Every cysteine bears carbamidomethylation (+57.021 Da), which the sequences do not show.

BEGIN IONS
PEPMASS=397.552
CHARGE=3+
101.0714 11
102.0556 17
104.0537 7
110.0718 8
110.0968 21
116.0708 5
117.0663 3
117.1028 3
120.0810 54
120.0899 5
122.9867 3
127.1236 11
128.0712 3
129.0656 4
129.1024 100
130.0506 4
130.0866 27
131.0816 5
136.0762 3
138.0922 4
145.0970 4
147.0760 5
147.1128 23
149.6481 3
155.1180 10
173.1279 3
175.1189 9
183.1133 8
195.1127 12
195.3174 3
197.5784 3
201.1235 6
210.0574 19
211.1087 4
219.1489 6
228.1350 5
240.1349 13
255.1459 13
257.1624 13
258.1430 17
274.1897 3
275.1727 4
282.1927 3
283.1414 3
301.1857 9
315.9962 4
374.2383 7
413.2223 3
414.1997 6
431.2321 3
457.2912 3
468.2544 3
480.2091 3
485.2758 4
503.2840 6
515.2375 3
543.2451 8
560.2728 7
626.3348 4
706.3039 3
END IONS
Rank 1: [Delta:H(2)C(2)]-KFEEKEVQK
Estimated confidence: high
Calculated monoisotopic mass: 1189.6343 Da; Intensity explained: 59%; Bond coverage: 7 of 8; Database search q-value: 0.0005; Protein: Chaperone protein DnaK (dnaK, Q0K757); Position in protein: 76-84; Measured neutral mass: 1189.634 Da
Peak labels:
101.07 → immonium Q
102.06 → immonium E
120.08 → immonium F
127.12 → a1
129.10 → y1-H2O
130.09 → y1-NH3
147.11 → y1
155.12 → b1
257.16 → y2-H2O
258.14 → y2-NH3
274.19 → a2
275.17 → y2
374.24 → y3
413.22 → b3-H2O
414.20 → b3-NH3
431.23 → b3
485.28 → y4-H2O
503.28 → y4
543.25 → b4-NH3
560.27 → b4

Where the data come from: The specimen is from Cupriavidus necator H16. Sample conditions: strain: Re2058/pCB113 (derived from H16); material: promoter pull-down eluate from crude protein extract; medium: mineral salts medium with canola oil and urea; treatment: promoter DNA pull-down. The digestion used trypsin. Note that the instrument was Q Exactive HF. The peak lists were processed by MaxQuant, which moves fragments of known charge to their 1+ m/z.